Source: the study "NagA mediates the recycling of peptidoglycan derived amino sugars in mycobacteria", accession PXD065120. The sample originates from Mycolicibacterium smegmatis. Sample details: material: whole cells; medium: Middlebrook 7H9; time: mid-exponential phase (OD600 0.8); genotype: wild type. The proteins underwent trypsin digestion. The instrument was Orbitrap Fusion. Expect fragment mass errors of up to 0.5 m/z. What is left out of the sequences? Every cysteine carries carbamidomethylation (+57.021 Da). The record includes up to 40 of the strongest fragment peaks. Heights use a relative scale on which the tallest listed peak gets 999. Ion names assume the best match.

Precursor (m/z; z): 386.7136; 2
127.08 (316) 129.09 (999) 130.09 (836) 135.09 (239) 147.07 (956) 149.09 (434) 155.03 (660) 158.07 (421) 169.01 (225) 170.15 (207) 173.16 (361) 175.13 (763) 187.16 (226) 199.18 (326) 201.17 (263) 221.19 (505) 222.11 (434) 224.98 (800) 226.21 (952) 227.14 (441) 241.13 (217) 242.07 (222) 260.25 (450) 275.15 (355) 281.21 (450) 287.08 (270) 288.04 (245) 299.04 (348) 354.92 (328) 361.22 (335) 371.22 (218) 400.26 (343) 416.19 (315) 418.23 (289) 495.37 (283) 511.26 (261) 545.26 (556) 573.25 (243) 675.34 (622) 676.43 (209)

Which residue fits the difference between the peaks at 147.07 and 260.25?
The residue mass of leucine or isoleucine (L/I) is 113.08, which matches the gap of 113.18.

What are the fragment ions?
[(147.07, "y1+"), (260.25, "y2+"), (361.22, "y3+"), (418.23, "y4+"), (675.34, "y7+"), (155.03, "b2+"), (226.21, "b3+"), (129.09, "y1-H2O+"), (242.07, "y2-H2O+"), (127.08, "a2+"), (676.43, "y7+ M+1")]

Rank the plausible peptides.
PGAEGTLK
Confidence in the match: 99%
Close rivals: none